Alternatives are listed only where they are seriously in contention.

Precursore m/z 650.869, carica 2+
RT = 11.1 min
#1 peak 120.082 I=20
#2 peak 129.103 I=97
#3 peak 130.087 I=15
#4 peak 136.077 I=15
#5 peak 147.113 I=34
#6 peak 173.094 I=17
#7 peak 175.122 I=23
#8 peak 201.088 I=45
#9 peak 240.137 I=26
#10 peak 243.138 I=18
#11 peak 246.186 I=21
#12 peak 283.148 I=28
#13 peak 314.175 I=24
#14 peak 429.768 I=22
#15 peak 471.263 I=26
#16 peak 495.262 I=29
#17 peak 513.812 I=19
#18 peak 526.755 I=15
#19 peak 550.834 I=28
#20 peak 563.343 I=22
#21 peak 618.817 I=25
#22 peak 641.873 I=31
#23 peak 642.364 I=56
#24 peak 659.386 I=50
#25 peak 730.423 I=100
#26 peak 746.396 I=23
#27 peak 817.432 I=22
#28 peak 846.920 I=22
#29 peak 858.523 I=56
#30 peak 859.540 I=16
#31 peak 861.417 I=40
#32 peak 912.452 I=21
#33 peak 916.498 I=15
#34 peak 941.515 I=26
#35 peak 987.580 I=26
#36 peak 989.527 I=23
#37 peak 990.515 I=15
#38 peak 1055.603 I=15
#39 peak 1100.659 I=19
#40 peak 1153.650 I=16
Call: AELEKATLQAAR
Confidence: confident, 99%
Modified residues: none; Elemental formula: C55H97N17O19; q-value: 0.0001; Protein: Formiminotransferase-cyclodeaminase protein (DEACI_0866, A0A8S0WLW6); Protein positions: 105-116
Fragment annotation: y1+ at 175.12, y6+ at 659.39, y7+ at 730.42, y8+ at 858.52, y8++ at 429.77, y9+ at 987.58, y10+ at 1100.66, y10++ at 550.83, b2+ at 201.09, b3+ at 314.18, b10+ at 1055.60, a2+ at 173.09, p-H2O++ at 641.87, p-NH3++ at 642.36

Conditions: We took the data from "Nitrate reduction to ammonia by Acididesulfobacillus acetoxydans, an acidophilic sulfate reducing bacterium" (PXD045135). The material is from Acididesulfobacillus acetoxydans. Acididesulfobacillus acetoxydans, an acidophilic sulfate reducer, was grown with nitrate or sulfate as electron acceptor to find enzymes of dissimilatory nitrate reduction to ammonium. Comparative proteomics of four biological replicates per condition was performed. Recorded for this sample: strain: DSM 29876; material: cells; medium: anoxic basal medium with glycerol and yeast extract; time: mid-exponential phase; treatment: sulfate as electron acceptor (20 mM sulfate). Protein digestion was performed with trypsin. MS instrument: Orbitrap Exploris 480 | fragmentation: HCD.